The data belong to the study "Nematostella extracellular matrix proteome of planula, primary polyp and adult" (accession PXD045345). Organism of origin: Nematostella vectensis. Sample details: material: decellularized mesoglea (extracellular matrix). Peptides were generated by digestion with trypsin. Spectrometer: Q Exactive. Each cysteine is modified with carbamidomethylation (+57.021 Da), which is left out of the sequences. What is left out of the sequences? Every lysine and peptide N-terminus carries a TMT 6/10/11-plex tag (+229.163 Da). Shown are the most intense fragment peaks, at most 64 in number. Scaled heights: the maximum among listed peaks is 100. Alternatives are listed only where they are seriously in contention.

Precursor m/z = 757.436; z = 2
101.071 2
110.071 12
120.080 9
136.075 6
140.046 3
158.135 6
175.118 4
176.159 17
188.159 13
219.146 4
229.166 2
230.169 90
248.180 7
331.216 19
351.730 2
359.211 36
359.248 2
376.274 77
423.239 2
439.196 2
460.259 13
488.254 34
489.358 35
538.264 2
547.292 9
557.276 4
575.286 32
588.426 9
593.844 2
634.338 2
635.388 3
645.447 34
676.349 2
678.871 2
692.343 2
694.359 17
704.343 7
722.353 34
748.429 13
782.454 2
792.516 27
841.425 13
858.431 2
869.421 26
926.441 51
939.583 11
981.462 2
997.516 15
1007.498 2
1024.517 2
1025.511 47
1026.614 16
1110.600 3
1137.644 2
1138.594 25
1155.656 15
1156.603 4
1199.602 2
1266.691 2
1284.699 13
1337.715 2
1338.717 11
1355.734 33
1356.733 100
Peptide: EESFFGVIK [0.99]
Elemental formula: C66[13C]8H114N12[15N]2O19; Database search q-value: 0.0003; From protein: Spectrin beta chain (NEMVEDRAFT_v1g165235, A7S1C0); Organism: Nematostella vectensis; Order not shown by the fragments: none
Peak identities:
101.071 2 n/a
110.071 12 n/a
120.080 9 imm F
136.075 6 n/a
140.046 3 n/a
158.135 6 n/a
175.118 4 n/a
176.159 17 n/a
188.159 13 n/a
219.146 4 n/a
229.166 2 n/a
230.169 90 cleaved tag
248.180 7 n/a
331.216 19 a1
351.730 2 n/a
359.211 36 b1
359.248 2 y1-NH3
376.274 77 y1
423.239 2 n/a
439.196 2 internal SFFG
460.259 13 a2
488.254 34 b2
489.358 35 y2
538.264 2 n/a
547.292 9 a3
557.276 4 b3-H2O
575.286 32 b3
588.426 9 y3
593.844 2 n/a
634.338 2 n/a
635.388 3 n/a
645.447 34 y4
676.349 2 n/a
678.871 2 n/a
692.343 2 n/a
694.359 17 a4
704.343 7 b4-H2O
722.353 34 b4
748.429 13 prec-H2O++
782.454 2 n/a
792.516 27 y5
841.425 13 a5
858.431 2 n/a
869.421 26 b5
926.441 51 b6
939.583 11 y6
981.462 2 n/a
997.516 15 a7
1007.498 2 b7-H2O
1024.517 2 n/a
1025.511 47 b7
1026.614 16 y7
1110.600 3 a8
1137.644 2 y8-H2O
1138.594 25 b8
1155.656 15 y8
1156.603 4 n/a
1199.602 2 n/a
1266.691 2 n/a
1284.699 13 n/a
1337.715 2 n/a
1338.717 11 n/a
1355.734 33 n/a
1356.733 100 n/a